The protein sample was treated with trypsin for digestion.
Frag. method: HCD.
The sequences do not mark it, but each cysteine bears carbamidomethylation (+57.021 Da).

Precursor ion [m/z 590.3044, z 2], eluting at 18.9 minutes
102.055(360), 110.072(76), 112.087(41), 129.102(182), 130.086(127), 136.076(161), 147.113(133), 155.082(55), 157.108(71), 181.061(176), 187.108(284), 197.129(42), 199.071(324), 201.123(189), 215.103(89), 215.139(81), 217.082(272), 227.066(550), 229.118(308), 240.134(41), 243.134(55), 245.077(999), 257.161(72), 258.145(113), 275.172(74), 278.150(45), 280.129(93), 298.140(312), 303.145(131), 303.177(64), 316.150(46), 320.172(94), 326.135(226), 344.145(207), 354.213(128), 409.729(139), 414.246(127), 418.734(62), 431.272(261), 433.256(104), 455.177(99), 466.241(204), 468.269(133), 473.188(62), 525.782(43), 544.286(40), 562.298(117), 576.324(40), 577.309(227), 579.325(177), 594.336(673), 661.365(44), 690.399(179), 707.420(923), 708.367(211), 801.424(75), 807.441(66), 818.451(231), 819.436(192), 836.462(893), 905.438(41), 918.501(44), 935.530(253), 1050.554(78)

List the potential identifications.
{"EDVELYRQK": 0.99}

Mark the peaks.
147.113 y1
275.172 y2
431.272 y3
594.336 y4
707.420 y5
354.213 y5^2
836.462 y6
418.734 y6^2
935.530 y7
468.269 y7^2
1050.554 y8
525.782 y8^2
245.077 b2
344.145 b3
473.188 b4
905.438 b7
129.102 y1-H2O
130.086 y1-NH3
257.161 y2-H2O
258.145 y2-NH3
414.246 y3-NH3
576.324 y4-H2O
577.309 y4-NH3
690.399 y5-NH3
818.451 y6-H2O
819.436 y6-NH3
409.729 y6-H2O^2
918.501 y7-NH3
227.066 b2-H2O
326.135 b3-H2O
455.177 b4-H2O
102.055 a1
217.082 a2
316.150 a3
187.108 int DV-CO
201.123 int VE-CO
215.103 int DV
215.139 int EL-CO
229.118 int VE
243.134 int EL
320.172 int YR
433.256 int LYR
562.298 int ELYR
112.087 imm R-NH3
136.076 imm Y

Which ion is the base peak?
The peak at m/z 245.077 is assigned to b2, which represents the first 2 residues (ED), charge 1+.

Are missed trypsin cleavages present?
After R7; 1 in total.